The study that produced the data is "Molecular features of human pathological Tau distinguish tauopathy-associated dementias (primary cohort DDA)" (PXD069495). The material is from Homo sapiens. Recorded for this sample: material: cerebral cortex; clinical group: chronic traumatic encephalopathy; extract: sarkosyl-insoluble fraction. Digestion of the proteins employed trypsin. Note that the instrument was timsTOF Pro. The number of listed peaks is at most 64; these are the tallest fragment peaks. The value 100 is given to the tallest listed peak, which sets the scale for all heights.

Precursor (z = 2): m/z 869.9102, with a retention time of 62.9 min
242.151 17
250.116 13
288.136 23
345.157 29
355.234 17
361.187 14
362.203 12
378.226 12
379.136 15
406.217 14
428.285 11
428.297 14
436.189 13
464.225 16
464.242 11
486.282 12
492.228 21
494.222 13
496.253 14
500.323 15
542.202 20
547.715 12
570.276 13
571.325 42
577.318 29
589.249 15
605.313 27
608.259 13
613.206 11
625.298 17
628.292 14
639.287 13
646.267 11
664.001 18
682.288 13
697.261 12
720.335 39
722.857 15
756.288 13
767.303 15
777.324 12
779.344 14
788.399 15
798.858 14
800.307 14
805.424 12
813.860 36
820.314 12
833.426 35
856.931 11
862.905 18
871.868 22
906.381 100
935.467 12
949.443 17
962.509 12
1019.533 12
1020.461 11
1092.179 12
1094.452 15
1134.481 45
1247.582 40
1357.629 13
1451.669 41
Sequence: IC[Propionamide]GFLDIEENENSGK
Estimated probability: 99%
Monoisotopic mass: 1737.7880 Da; Share of listed intensity explained: 37%; Cleavages seen: 7 of 14; Organism: Homo sapiens; Measured neutral mass: 1737.806 Da
Peak identities:
242.151 17 unassigned
250.116 13 unassigned
288.136 23 b2+
345.157 29 b3+
355.234 17 unassigned
361.187 14 unassigned
362.203 12 unassigned
378.226 12 unassigned
379.136 15 unassigned
406.217 14 unassigned
428.285 11 unassigned
428.297 14 unassigned
436.189 13 unassigned
464.225 16 unassigned
464.242 11 unassigned
486.282 12 unassigned
492.228 21 b4+
494.222 13 unassigned
496.253 14 unassigned
500.323 15 unassigned
542.202 20 unassigned
547.715 12 unassigned
570.276 13 unassigned
571.325 42 unassigned
577.318 29 a5+
589.249 15 unassigned
605.313 27 b5+
608.259 13 unassigned
613.206 11 unassigned
625.298 17 unassigned
628.292 14 unassigned
639.287 13 unassigned
646.267 11 unassigned
664.001 18 unassigned
682.288 13 unassigned
697.261 12 unassigned
720.335 39 b6+
722.857 15 unassigned
756.288 13 unassigned
767.303 15 unassigned
777.324 12 y7+
779.344 14 unassigned
788.399 15 unassigned
798.858 14 unassigned
800.307 14 unassigned
805.424 12 a7+
813.860 36 unassigned
820.314 12 unassigned
833.426 35 b7+
856.931 11 unassigned
862.905 18 unassigned
871.868 22 unassigned
906.381 100 y8+
935.467 12 unassigned
949.443 17 unassigned
962.509 12 unassigned
1019.533 12 unassigned
1020.461 11 unassigned
1092.179 12 unassigned
1094.452 15 unassigned
1134.481 45 y10+
1247.582 40 y11+
1357.629 13 unassigned
1451.669 41 y13+